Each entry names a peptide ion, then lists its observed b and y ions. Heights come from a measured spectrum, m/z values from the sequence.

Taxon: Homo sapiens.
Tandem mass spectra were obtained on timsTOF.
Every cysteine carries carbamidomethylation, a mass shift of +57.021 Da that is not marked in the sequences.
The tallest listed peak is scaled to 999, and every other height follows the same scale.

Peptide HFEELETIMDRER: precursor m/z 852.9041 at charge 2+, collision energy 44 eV
productMz=285.13 I=604 ann=b2
productMz=414.18 I=403 ann=b3
productMz=460.26 I=453 ann=y3
productMz=706.33 I=781 ann=y5
productMz=785.35 I=999 ann=b6
productMz=886.39 I=705 ann=b7
productMz=920.46 I=378 ann=y7
productMz=1245.55 I=453 ann=b10

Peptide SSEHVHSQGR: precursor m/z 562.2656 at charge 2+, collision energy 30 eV
productMz=441.17 I=752 ann=b4
productMz=447.23 I=495 ann=y4
productMz=540.24 I=999 ann=b5
productMz=584.29 I=920 ann=y5
productMz=677.30 I=564 ann=b6
productMz=683.36 I=465 ann=y6
productMz=820.42 I=396 ann=y7
productMz=949.41 I=228 ann=b9

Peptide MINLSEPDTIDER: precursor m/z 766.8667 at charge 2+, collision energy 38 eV
productMz=245.13 I=314 ann=b2
productMz=304.16 I=371 ann=y2
productMz=359.17 I=256 ann=b3
productMz=419.19 I=461 ann=y3
productMz=472.26 I=147 ann=b4
productMz=532.27 I=64 ann=y4
productMz=559.29 I=391 ann=b5
productMz=633.32 I=250 ann=y5
productMz=688.33 I=301 ann=b6
productMz=748.35 I=468 ann=y6
productMz=785.39 I=455 ann=b7
productMz=845.40 I=999 ann=y7
productMz=974.44 I=333 ann=y8
productMz=1061.47 I=487 ann=y9
productMz=1174.56 I=371 ann=y10
productMz=1229.57 I=141 ann=b11
productMz=1288.60 I=314 ann=y11